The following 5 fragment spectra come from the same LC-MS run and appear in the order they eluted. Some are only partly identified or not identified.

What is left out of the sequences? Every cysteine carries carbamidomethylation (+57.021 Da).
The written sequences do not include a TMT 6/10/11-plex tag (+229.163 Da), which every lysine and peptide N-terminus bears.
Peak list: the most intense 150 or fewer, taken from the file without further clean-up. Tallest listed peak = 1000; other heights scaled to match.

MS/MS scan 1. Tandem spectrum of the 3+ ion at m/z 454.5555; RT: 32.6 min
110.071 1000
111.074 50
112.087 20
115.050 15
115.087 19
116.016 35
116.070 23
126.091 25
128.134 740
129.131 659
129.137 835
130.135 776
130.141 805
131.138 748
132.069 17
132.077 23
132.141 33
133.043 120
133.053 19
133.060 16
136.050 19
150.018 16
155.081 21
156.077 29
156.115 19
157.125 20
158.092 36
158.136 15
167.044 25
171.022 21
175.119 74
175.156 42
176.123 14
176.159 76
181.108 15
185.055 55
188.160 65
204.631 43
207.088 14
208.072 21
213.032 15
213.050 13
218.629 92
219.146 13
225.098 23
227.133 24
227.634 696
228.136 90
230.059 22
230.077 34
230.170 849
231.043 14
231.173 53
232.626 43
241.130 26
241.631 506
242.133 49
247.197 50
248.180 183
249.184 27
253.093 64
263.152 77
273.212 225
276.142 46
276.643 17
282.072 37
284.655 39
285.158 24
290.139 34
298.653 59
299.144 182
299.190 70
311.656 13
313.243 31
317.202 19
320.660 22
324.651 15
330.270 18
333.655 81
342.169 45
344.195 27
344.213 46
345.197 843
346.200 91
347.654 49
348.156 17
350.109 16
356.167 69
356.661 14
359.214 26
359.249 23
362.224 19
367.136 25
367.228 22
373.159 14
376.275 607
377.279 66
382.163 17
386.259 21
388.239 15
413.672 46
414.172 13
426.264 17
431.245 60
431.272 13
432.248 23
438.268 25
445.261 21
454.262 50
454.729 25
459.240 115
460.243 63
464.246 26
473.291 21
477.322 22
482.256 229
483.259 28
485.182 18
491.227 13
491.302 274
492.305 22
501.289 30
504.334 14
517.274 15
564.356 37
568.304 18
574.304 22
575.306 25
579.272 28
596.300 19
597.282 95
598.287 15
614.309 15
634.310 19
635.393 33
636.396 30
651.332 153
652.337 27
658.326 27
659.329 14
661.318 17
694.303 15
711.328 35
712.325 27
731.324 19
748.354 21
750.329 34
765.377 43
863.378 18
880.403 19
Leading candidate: N[Deamidated]HDNCDK
Confidence in the match: 99%
Calculated monoisotopic mass: 1360.6447 Da
Bonds covered: 6 of 6
Order not fixed by the main ion series: none
Annotation: 110.071 immonium H, 111.074 immonium H isotope, 128.134 tag reporter, 129.131 tag reporter, 129.137 tag reporter, 130.135 tag reporter, 130.141 tag reporter, 131.138 tag reporter, 132.141 tag reporter isotope, 133.043 immonium C(cam), 225.098 internal HD-CO, 230.077 internal DN, 230.170 whole tag, 231.173 whole tag isotope, 232.626 b2-H2O^2+, 241.631 b2^2+, 242.133 b2^2+ isotope, 253.093 internal HD, 290.139 b3-H2O^2+, 299.144 b3^2+, 317.202 a1, 345.197 b1, 346.200 b1 isotope, 347.654 b4-NH3^2+, 348.156 b4-NH3^2+ isotope, 356.167 b4^2+, 359.249 y1-NH3, 367.136 internal HDN, 376.275 y1, 377.279 y1 isotope, 464.246 b2-H2O, 473.291 y2-H2O, 482.256 b2, 483.259 b2 isotope, 485.182 b6-NH3^2+, 491.302 y2, 492.305 y2 isotope, 579.272 b3-H2O, 597.282 b3, 598.287 b3 isotope, 634.310 y3-NH3, 651.332 y3, 652.337 y3 isotope, 694.303 b4-NH3, 711.328 b4, 712.325 b4 isotope, 748.354 y4-NH3, 765.377 y4, 863.378 y5-NH3, 880.403 y5

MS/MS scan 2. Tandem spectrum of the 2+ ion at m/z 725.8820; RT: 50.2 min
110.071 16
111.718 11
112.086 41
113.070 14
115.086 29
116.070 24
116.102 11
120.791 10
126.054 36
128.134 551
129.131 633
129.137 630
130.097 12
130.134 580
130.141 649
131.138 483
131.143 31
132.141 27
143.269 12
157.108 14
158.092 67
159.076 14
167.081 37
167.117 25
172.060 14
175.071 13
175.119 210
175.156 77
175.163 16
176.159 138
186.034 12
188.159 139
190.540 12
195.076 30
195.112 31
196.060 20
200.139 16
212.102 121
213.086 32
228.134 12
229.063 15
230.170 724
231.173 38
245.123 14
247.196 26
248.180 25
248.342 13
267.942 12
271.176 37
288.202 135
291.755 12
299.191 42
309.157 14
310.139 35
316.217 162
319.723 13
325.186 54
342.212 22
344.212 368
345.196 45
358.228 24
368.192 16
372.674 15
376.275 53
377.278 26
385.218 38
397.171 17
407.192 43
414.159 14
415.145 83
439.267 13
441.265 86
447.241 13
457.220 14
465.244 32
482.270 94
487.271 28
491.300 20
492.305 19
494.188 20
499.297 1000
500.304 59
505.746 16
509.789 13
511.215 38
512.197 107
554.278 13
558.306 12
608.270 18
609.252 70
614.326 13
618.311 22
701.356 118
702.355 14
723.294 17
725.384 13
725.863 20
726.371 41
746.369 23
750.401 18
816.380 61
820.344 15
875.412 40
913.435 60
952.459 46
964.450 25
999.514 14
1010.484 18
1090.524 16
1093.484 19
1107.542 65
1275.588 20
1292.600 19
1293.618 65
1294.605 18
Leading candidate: NPPPN[Deamidated]SDPNLR
Confidence in the match: 90%
Calculated monoisotopic mass: 1449.7415 Da
Bonds covered: 9 of 10
Order not fixed by the main ion series: P8-N9
Annotation: 112.086 immonium R-NH3, 128.134 tag reporter, 129.131 tag reporter, 129.137 tag reporter, 130.134 tag reporter, 130.141 tag reporter, 131.138 tag reporter, 131.143 tag reporter, 132.141 tag reporter isotope, 157.108 y1-H2O, 158.092 y1-NH3, 167.117 internal PP-CO, 175.119 y1, 195.112 internal PP, 200.139 internal NL-CO, 212.102 internal PN, 213.086 internal PN[Deamidated], 228.134 internal NL, 230.170 whole tag, 231.173 whole tag isotope, 271.176 y2-NH3, 288.202 y2, 310.139 internal PPN[Deamidated], 316.217 a1, 325.186 internal PNL, 344.212 b1, 385.218 y3-NH3, 397.171 internal PPN[Deamidated]S, 407.192 internal PPPN[Deamidated], 414.159 internal SDPN, 415.145 internal PN[Deamidated]SD, 441.265 b2, 457.220 y8^2+, 482.270 y4-NH3, 499.297 y4, 500.304 y4 isotope, 505.746 y9^2+, 512.197 internal PPN[Deamidated]SD, 554.278 y10^2+, 609.252 internal PPPN[Deamidated]SD, 614.326 y5, 701.356 y6, 702.355 y6 isotope, 750.401 b5, 816.380 y7, 913.435 y8, 952.459 b7, 1010.484 y9, 1090.524 y10-NH3, 1107.542 y10

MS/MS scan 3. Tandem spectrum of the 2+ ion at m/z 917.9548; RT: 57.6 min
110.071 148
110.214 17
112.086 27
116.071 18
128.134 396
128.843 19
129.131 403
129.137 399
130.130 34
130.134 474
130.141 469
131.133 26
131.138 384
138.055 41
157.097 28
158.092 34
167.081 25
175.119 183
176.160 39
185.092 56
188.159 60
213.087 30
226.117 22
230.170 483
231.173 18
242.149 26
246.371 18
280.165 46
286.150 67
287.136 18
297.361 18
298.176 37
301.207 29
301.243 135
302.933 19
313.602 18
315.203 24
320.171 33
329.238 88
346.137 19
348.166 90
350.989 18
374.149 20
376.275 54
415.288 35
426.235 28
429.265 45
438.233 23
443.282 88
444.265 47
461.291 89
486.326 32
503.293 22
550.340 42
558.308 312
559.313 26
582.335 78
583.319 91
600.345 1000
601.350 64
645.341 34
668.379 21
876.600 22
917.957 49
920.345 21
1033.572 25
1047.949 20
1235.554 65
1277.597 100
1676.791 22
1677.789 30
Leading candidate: VNN[Deamidated]STGTSEDPSLQR
Confidence in the match: 55%
Alternatives: VN[Deamidated]NSTGTSEDPSLQR, 45%
The doubt is over which residue is modified.
Annotation, assuming the first: 112.086 immonium R-NH3, 128.134 tag reporter, 129.131 tag reporter, 129.137 tag reporter, 130.130 tag reporter, 130.134 tag reporter, 130.141 tag reporter, 131.133 tag reporter, 131.138 tag reporter, 157.097 internal PS-CO, 158.092 y1-NH3, 167.081 internal PS-H2O, 175.119 y1, 185.092 internal PS, 213.087 internal DP, 230.170 whole tag, 231.173 whole tag isotope, 242.149 internal LQ, 280.165 internal PSL-H2O, 286.150 y2-NH3, 298.176 internal PSL, 301.243 a1, 329.238 b1, 415.288 a2, 426.235 internal PSLQ, 443.282 b2, 503.293 y4, 558.308 b3, 559.313 b3 isotope, 582.335 y5-H2O, 583.319 y5-NH3, 600.345 y5, 601.350 y5 isotope, 645.341 b4, 917.957 p^2+, 1235.554 b10, 1277.597 y12

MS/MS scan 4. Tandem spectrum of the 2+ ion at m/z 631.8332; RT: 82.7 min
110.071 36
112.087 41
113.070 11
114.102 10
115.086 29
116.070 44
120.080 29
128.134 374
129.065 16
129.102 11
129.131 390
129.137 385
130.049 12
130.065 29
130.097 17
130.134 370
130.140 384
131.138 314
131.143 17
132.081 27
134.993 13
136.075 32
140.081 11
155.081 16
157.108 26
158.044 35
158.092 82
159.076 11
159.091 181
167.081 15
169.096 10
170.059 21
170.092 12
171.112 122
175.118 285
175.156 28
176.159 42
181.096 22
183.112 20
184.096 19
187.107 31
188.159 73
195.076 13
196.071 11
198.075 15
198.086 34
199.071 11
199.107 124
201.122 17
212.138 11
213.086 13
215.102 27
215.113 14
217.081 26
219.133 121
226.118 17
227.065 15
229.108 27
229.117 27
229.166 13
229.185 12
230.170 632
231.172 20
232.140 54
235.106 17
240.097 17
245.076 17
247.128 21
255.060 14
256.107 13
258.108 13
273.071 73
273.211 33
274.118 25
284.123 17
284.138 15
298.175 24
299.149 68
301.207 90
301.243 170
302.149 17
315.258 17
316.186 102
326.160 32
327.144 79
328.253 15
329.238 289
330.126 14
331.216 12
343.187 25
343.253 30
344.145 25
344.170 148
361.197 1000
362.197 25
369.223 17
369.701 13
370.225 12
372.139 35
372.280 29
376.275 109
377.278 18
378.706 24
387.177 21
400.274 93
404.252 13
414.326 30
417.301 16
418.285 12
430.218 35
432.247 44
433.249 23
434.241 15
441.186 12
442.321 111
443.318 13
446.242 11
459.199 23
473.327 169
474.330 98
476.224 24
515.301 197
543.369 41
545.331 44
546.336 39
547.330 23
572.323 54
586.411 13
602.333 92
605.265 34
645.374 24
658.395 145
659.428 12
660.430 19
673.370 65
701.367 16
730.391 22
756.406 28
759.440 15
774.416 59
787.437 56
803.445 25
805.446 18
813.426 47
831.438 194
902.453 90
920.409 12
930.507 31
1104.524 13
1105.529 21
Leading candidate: VITDEN[Deamidated]WR
Confidence in the match: 99%
Calculated monoisotopic mass: 1261.6506 Da
Bonds covered: 7 of 7
Order not fixed by the main ion series: none
Annotation: 112.087 immonium R-NH3, 128.134 tag reporter, 129.131 tag reporter, 129.137 tag reporter, 130.134 tag reporter, 130.140 tag reporter, 131.138 tag reporter, 131.143 tag reporter, 157.108 y1-H2O, 158.092 y1-NH3, 159.091 immonium W, 175.118 y1, 230.170 whole tag, 231.172 whole tag isotope, 301.243 a1, 329.238 b1, 343.187 y2-H2O, 344.170 y2-NH3, 361.197 y2, 362.197 y2 isotope, 414.326 a2, 442.321 b2, 459.199 y3-NH3, 476.224 y3, 543.369 b3, 605.265 y4, 658.395 b4, 759.440 a5, 787.437 b5

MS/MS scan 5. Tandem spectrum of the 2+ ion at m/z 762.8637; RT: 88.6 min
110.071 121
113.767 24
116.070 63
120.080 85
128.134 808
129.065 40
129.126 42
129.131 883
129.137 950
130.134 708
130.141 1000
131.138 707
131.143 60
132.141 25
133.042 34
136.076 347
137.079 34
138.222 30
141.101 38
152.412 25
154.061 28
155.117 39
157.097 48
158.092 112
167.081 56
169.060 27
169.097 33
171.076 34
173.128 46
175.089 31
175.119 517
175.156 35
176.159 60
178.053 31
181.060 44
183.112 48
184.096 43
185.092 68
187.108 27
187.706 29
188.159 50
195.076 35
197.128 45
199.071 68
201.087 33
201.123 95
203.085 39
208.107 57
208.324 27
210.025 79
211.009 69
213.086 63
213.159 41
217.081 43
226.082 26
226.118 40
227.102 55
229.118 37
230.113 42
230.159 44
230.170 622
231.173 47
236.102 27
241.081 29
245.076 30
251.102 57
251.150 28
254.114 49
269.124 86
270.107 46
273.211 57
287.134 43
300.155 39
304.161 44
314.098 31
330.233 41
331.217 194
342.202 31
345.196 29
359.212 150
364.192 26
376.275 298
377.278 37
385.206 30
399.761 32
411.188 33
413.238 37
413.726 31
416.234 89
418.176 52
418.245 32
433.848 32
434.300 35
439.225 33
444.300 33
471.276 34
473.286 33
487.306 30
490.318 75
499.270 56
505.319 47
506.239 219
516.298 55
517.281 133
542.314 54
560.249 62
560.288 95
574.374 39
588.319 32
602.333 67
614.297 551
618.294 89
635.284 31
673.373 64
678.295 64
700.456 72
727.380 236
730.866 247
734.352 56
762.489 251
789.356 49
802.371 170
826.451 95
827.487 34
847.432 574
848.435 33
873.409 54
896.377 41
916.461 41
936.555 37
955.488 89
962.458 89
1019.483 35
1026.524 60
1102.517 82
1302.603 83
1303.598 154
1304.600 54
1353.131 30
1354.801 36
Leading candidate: EGM[Oxidation]N[Deamidated]IVEAMER
Confidence in the match: 99%
Calculated monoisotopic mass: 1523.7163 Da
Bonds covered: 9 of 10
Order not fixed by the main ion series: A8-M9
Annotation: 128.134 tag reporter, 129.126 tag reporter, 129.131 tag reporter, 129.137 tag reporter, 130.134 tag reporter, 130.141 tag reporter, 131.138 tag reporter, 131.143 tag reporter, 132.141 tag reporter isotope, 158.092 y1-NH3, 175.119 y1, 230.170 whole tag, 231.173 whole tag isotope, 287.134 y2-NH3, 300.155 internal VEA, 304.161 y2, 331.217 a1, 342.202 internal IVE, 359.212 b1, 413.238 internal IVEA, 416.234 b2, 418.176 y3-NH3, 499.270 b3-CH4SO, 506.239 y4, 614.297 b4-CH4SO, 635.284 y5, 678.295 b4, 727.380 b5-CH4SO, 730.866 p-CH4SO^2+, 734.352 y6, 826.451 b6-CH4SO, 847.432 y7, 848.435 y7 isotope, 955.488 b7-CH4SO, 962.458 y8, 1019.483 b7, 1026.524 b8-CH4SO, 1102.517 y10-CH4SO

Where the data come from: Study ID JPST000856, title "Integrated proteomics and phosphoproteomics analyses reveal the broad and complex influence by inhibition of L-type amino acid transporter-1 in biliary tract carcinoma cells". This one is from Homo sapiens. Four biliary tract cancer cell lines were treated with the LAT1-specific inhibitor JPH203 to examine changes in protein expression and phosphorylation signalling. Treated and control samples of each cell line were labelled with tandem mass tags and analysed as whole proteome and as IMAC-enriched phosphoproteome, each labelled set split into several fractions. Experimental condition: strain: KKU-213; material: biliary tract cancer cells; extract: whole proteome. Protease for the digest: trypsin. Data acquired on Q Exactive.